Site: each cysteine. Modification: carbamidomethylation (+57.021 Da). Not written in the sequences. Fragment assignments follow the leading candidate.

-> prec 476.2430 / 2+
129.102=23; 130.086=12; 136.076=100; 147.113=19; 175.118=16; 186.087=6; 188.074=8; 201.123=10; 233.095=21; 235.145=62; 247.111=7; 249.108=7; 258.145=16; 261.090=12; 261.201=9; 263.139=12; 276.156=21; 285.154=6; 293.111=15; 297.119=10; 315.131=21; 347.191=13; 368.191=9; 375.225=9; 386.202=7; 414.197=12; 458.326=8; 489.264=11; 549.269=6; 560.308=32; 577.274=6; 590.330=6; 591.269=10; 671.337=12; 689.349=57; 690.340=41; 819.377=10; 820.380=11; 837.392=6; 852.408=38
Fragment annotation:
| m/z | ion |
|---|---|
| 129.102 | y1-H2O |
| 130.086 | y1-NH3 |
| 136.076 | Y immonium |
| 147.113 | y1 |
| 186.087 | internal AN |
| 235.145 | a2 |
| 258.145 | y2-H2O |
| 263.139 | b2 |
| 276.156 | y2 |
| 285.154 | internal ANV |
| 293.111 | internal YE |
| 297.119 | internal EAN-H2O |
| 315.131 | internal EAN |
| 375.225 | y3 |
| 414.197 | internal EANV |
| 489.264 | y4 |
| 560.308 | y5 |
| 671.337 | y6-H2O |
| 689.349 | y6 |
| 852.408 | y7 |
Likeliest peptide: VYEANVEK - confident
Mods: none
Formula: C42H66N10O15
Monoisotopic mass: 950.4709 Da
Matched intensity: 69%
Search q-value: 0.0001
Protein: Arf-GAP with coiled-coil, ANK repeat and PH domain-containing protein 2 (ACAP2, Q15057)
Residues: 478-485
Measured neutral mass: 950.471 Da
Order not fixed by the main ion series: none

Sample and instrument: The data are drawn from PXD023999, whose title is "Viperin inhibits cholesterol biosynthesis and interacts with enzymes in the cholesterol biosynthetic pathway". This one is from Homo sapiens. The protein sample was treated with trypsin for digestion. Peptides were fragmented with HCD and the spectra were recorded on Orbitrap Fusion.